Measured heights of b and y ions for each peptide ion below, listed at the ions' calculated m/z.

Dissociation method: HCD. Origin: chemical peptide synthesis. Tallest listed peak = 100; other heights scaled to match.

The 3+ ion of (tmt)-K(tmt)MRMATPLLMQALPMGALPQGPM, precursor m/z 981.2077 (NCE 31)
247.111 31 y2
304.133 25 y3
432.191 4 y4
529.244 100 y5
587.428 1 b1
589.351 2 b6++
642.328 8 y6
694.420 3 b8++
750.962 9 b9++
816.482 8 b10++
880.511 21 b11++
916.030 55 b12++
972.572 89 b13++
998.480 7 y10
1021.098 1 b14++
1086.618 5 b15++
1115.129 11 b16++
1150.648 40 b17++
1177.695 1 b6
1207.190 36 b18++
1319.745 4 b20++

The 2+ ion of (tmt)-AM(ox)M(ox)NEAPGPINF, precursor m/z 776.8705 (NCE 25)
280.129 11 y2
490.266 7 y4
547.287 2 y5
644.340 66 y6
715.377 3 y7
838.364 10 b5
909.401 100 b6
1063.475 10 b8
1273.612 8 b10

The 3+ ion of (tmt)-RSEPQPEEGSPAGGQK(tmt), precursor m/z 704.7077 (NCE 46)
193.639 5 b1++
237.155 5 b2++
252.671 1 y2++
301.677 37 b3++
350.203 29 b4++
376.276 67 y1
386.271 23 b1
393.737 8 y6++
414.232 69 b5++
462.759 20 b6++
473.303 9 b2
504.334 19 y2
527.280 42 b7++
561.356 37 y3
591.801 23 b8++
602.346 43 b3
618.377 100 y4
620.312 17 b9++
643.333 2 y11++
663.828 4 b10++
689.414 71 y5
699.399 27 b4
712.354 1 b11++
786.467 53 y6
827.457 47 b5
873.499 5 y7
924.510 1 b6
930.521 8 y8
1053.553 9 b7
1059.563 3 y9
1182.595 5 b8
1239.617 4 b9
1285.659 2 y11
1326.649 2 b10

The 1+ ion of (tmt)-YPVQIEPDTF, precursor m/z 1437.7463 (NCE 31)
267.134 2 y2
393.234 67 b1
479.214 12 y4
490.286 12 b2
589.355 32 b3
608.256 2 y5
717.413 100 b4
830.497 51 b5
849.399 1 y7
959.540 85 b6
1045.520 7 y9
1056.593 1 b7
1171.620 15 b8
1272.667 3 b9

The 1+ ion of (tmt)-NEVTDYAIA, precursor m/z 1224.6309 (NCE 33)
344.213 12 b1
473.256 46 b2
572.324 32 b3
673.372 15 b4
788.399 100 b5
951.462 44 b6
1022.499 55 b7
1135.583 18 b8

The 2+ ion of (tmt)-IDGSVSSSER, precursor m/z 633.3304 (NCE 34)
175.119 80 y1
304.162 3 y2
343.254 33 b1
391.194 2 y3
458.281 74 b2
478.226 3 y4
515.303 2 b3
565.258 9 y5
602.335 27 b4
664.326 8 y6
701.403 30 b5
751.358 2 y7
788.435 26 b6
808.380 100 y8
875.467 13 b7
923.406 58 y9
962.499 12 b8
1091.542 34 b9

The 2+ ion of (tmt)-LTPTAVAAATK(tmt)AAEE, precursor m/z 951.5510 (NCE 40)
343.254 100 b1
444.302 59 b2
642.402 10 b4
713.440 16 b5
742.466 5 b11++
776.435 8 y5
777.985 4 b12++
812.508 10 b6
813.503 4 b13++
877.483 8 y6
878.024 2 b14++
883.545 8 b7
948.520 7 y7
954.582 7 b8
1019.557 6 y8
1025.619 4 b9
1090.594 7 y9
1126.667 2 b10
1189.663 2 y10
1260.700 1 y11
1458.800 2 y13

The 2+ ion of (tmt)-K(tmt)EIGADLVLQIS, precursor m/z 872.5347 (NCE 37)
106.050 2 y1
219.134 1 y2
536.824 100 b6++
587.428 3 b1
593.366 58 b7++
642.900 41 b8++
699.442 10 b9++
716.471 3 b2
763.471 3 b10++
829.555 2 b3
886.576 1 b4
915.515 1 y9
957.613 1 b5
1072.640 13 b6
1185.724 7 b7
1284.793 5 b8
1397.877 2 b9

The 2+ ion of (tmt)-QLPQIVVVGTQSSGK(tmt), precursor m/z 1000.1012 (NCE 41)
358.229 100 b1
376.276 8 y1
433.297 10 y2
471.313 40 b2
520.329 9 y3
568.366 2 b3
607.361 9 y4
696.424 12 b4
735.420 3 y5
809.508 7 b5
836.468 4 y6
893.489 11 y7
908.577 6 b6
992.557 6 y8
1007.645 2 b7
1091.626 3 y9
1190.694 2 y10

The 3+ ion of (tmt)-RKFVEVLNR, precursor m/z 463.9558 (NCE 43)
175.119 79 y1
193.639 47 b1++
289.162 26 y2
331.221 4 b3++
386.271 12 b1
402.246 47 y3
445.276 100 b5++
494.811 10 b6++
501.314 31 y4
889.546 48 b5
988.614 5 b6
1004.589 13 y8